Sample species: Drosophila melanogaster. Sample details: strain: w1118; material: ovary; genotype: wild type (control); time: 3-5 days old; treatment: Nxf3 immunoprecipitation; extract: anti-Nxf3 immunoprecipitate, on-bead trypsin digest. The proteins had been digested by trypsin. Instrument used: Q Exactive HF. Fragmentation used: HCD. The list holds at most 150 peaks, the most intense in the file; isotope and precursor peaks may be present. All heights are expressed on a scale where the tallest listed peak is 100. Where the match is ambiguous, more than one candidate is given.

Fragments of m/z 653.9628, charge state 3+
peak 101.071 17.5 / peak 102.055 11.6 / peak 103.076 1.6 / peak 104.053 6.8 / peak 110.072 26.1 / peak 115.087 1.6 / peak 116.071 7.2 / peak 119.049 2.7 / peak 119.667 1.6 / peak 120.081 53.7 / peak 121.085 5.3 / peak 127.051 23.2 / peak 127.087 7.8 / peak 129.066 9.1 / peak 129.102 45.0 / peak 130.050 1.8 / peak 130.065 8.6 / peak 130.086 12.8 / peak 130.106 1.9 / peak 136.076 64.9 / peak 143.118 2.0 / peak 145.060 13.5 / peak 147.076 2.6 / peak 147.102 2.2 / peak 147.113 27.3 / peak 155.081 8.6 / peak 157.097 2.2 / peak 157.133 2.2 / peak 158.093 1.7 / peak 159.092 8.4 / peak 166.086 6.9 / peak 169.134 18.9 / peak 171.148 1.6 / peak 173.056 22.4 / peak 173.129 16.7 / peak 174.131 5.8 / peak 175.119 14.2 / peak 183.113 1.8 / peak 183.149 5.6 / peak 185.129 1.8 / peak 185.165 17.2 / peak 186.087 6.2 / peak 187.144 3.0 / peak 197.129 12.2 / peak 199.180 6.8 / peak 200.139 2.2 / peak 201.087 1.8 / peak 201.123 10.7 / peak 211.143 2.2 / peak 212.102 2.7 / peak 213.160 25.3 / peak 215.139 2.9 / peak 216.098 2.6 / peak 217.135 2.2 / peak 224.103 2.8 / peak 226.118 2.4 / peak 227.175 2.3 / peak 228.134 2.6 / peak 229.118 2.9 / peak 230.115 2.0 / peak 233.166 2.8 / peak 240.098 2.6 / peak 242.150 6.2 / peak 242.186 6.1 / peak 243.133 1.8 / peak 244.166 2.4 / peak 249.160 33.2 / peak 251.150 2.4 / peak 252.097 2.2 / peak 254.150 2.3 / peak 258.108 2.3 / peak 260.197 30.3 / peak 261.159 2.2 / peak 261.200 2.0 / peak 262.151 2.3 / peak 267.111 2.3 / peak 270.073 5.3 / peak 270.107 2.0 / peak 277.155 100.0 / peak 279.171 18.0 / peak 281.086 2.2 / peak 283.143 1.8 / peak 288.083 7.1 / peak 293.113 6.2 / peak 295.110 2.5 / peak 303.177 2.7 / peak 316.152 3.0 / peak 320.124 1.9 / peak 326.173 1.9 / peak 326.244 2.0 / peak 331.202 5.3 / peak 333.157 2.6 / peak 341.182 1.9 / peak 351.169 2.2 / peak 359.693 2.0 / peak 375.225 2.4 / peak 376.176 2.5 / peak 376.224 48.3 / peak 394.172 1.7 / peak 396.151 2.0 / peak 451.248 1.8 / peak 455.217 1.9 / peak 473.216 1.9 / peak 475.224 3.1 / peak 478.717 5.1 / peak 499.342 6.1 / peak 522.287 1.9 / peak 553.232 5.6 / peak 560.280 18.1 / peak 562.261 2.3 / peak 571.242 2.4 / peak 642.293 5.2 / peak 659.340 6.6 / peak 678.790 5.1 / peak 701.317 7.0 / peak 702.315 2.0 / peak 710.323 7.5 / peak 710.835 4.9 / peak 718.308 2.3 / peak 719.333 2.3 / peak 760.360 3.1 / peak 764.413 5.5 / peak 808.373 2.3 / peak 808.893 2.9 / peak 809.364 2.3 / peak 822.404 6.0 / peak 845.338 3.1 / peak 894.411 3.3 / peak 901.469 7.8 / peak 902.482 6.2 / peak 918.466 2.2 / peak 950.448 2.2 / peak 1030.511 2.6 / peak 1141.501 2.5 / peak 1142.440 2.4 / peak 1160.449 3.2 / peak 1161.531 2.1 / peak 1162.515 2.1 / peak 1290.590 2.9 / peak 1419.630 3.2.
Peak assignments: [(102.055, "immonium E"), (104.053, "immonium M"), (110.072, "immonium H"), (120.081, "immonium F"), (121.085, "immonium F iso1"), (129.102, "y1-H2O"), (130.086, "y1-NH3"), (145.060, "a2"), (147.113, "y1"), (173.056, "b2"), (242.186, "y2-H2O"), (254.150, "int(GPV)"), (260.197, "y2"), (261.200, "y2 iso1"), (270.073, "b3-H2O"), (270.107, "int(DGP)"), (288.083, "b3"), (375.225, "y3"), (396.151, "int(EHE)"), (451.248, "y7(2+)"), (522.287, "y4"), (701.317, "y11-H2O(2+)"), (710.323, "y11(2+)"), (764.413, "y6"), (808.373, "y13(2+)"), (894.411, "y15(2+)"), (901.469, "y7"), (1030.511, "y8"), (1290.590, "y10"), (1419.630, "y11")]
ID: GDDGPVEEMEHEIFDLK
Probability: 0.99
Calculated monoisotopic mass: 1958.8568 Da; Bond coverage: 12 of 16; Source protein: Putative rRNA methyltransferase (dSpb1, Q9VXK5); Residues: 396-412; Species: Drosophila melanogaster; Observed mass: 1958.867 Da; Stretches of unproven order: G1-D2, P5-V6, E8-M9, E12-I13